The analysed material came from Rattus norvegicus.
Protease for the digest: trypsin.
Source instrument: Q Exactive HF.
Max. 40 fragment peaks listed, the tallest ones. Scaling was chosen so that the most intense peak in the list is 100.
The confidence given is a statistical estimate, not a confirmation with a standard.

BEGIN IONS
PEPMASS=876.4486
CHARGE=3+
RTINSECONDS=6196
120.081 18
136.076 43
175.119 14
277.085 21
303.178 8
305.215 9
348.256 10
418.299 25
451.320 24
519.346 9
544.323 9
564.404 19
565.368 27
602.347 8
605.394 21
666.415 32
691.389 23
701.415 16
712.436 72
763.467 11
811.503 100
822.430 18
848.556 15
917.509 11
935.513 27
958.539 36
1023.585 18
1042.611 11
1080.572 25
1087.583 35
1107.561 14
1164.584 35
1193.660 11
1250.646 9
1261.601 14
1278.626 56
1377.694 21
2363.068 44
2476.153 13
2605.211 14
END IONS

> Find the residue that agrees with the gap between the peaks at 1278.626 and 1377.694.
With a residue mass of 99.068, valine (V) matches the gap of 99.068.

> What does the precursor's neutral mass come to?
2626.324 Da, which is the difference m/z − 1.00728 multiplied by 3.

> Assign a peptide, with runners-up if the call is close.
[+304.2071]-LFFVM[+15.9949]EYVNGGDLMFQIQR
P(correct): 0.99
Other possibilities: nothing close

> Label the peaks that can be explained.
b4 (811.503); b3 (712.436); y11 (1278.626); imm Y (136.076); b5 (958.539); y10 (1164.584); b6 (1087.583); y7 (935.513); b2 (565.368); b1 (418.299); y5 (691.389); y12 (1377.694); int M[+15.9949]E (277.085); imm F (120.081); y6 (822.430); b6-CH4SO (1023.585); y11-NH3 (1261.601); y9 (1107.561); y1 (175.119); tag ion (305.215); b7 (1250.646); y4 (544.323); y2 (303.178)

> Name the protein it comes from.
Protein kinase C epsilon type (Prkce, P09216), residues 482 to 500.

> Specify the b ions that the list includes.
b1, b2, b3, b4, b5, b6 and b7.

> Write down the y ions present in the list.
y1, y2, y4, y5, y6, y7, y9, y10, y11 and y12.

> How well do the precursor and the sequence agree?
Calc. m/z 876.4489, error -0.3 ppm.